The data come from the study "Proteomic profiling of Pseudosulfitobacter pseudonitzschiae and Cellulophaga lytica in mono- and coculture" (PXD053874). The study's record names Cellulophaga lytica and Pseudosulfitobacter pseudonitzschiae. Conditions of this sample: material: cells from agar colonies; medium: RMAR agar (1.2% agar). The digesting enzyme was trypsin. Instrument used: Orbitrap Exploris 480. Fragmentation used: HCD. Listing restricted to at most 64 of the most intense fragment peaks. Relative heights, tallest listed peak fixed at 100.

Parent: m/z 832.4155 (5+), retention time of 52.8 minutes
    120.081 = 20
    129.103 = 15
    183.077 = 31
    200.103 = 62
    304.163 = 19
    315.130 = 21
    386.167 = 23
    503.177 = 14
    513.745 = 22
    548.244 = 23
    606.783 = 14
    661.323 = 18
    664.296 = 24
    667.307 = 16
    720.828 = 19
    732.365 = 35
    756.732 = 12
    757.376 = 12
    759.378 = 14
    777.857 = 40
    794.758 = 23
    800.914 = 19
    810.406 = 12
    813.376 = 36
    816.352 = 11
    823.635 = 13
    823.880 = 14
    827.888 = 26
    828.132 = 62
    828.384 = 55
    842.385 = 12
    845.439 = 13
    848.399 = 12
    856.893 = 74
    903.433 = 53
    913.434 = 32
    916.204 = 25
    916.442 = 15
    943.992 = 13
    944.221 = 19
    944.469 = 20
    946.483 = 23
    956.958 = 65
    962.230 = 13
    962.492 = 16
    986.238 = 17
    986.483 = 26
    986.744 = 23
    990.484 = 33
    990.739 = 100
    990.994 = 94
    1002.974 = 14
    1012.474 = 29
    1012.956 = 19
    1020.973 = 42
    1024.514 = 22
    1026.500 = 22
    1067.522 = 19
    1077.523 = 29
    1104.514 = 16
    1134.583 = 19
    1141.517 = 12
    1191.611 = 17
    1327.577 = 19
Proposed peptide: AQDAITAMRPYSDKLTELLQSLSANLDADSGSKFSEER
P(correct): 0.99
Precursor error: +4.5 ppm
Explained intensity: 40%
Cleavages seen: 18 of 37
Taxon: Cellulophaga lytica
Order not fixed by the main ion series: A1-Q2, I5-R9, P10-L18, S30-K33, F34-E36, E37-R38
Labelled peaks: 120.081 is imm(F), 183.077 is b(2)-NH3, 200.103 is b(2), 304.163 is y(2), 315.130 is b(3), 386.167 is b(4), 513.745 is y(9)²⁺, 606.783 is y(11)²⁺, 664.296 is y(12)²⁺, 667.307 is y(5), 720.828 is y(13)²⁺, 777.857 is y(14)²⁺, 813.376 is y(15)²⁺, 856.893 is y(16)²⁺, 913.434 is y(17)²⁺, 956.958 is y(18)²⁺, 1012.474 is y(19)-NH3²⁺, 1020.973 is y(19)²⁺, 1026.500 is y(9), 1067.522 is y(29)³⁺, 1077.523 is y(20)²⁺, 1141.517 is y(10), 1327.577 is y(12)